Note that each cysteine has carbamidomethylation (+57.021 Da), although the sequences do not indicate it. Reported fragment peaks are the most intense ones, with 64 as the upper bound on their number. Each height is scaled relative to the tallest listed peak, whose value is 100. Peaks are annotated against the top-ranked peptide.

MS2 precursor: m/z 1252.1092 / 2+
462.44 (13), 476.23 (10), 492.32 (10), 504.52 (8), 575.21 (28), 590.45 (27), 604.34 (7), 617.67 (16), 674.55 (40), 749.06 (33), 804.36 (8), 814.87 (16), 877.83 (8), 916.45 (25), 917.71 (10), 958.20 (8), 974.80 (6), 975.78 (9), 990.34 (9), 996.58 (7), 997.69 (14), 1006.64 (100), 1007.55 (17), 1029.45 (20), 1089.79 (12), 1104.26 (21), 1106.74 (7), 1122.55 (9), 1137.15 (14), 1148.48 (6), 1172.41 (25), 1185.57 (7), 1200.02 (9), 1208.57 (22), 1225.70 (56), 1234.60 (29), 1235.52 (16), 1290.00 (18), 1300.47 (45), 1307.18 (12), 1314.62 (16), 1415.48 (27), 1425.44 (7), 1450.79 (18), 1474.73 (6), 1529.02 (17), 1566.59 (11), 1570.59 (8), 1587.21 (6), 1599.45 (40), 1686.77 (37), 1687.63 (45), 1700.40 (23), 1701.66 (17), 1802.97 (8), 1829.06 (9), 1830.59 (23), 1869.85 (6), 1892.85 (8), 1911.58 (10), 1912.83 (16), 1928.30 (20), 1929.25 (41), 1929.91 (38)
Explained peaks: 492.32: b4, 575.21: y5, 674.55: y6, 916.45: y8, 1006.64: y18++, 1029.45: y9, 1172.41: y10, 1300.47: y11, 1314.62: b12-NH3, 1415.48: y12, 1474.73: b13, 1570.59: b14-NH3, 1599.45: y14, 1686.77: y15, 1687.63: y15 isotope
Best hit: DNYVPEVSALDQE(me)IIEVDPDTK 0.90
Modified residues: methylation on E13 | Formula: C109H171N25O42 | Precursor neutral mass: 2502.204 Da

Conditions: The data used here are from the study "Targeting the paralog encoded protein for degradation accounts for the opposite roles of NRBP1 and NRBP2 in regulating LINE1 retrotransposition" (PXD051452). The origin of the sample is Homo sapiens. Sample details: strain: MCF-7; material: cells; extract: immunoprecipitate, in-gel trypsin digest. For digestion, trypsin was used. Fragment tolerance: 0.5 m/z.